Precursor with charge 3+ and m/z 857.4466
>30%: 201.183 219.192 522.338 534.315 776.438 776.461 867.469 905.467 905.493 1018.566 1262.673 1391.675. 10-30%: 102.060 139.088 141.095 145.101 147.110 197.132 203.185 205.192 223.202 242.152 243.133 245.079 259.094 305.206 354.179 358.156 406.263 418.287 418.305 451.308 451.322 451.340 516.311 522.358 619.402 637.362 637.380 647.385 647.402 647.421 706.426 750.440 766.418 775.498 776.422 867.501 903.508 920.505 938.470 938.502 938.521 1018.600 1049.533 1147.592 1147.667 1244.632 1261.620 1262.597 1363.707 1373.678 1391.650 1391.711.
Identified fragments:
y1 451.322
y2 522.358
y3 637.380
y4 766.418
y5 867.469
y6 938.502
b1 406.263
b2 534.315
b3 647.402
b4 776.438
b5 905.493
b6 1018.566
b9 1391.675
y6-H2O 920.505
y7-NH3 1049.533
b2-H2O 516.311
b8-H2O 1244.632
b9-H2O 1373.678
a3 619.402
Peptide call: (itraq8)-TQLEELEDELQATEDAK(itraq8), confident
Modified residues: an iTRAQ 8-plex tag on the N-terminus and an iTRAQ 8-plex tag on K17 | Monoisotopic mass: 2569.3220 Da | Cleavages seen: 13 of 16 | Order taken from the database: E7-E9, L10-Q11

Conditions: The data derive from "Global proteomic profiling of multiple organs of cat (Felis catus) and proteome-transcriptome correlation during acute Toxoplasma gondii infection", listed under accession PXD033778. Taxonomy: Felis catus. The sample: time: 7 days post-infection. Proteins were subjected to digestion with trypsin. Instrument for these spectra: TripleTOF 5600.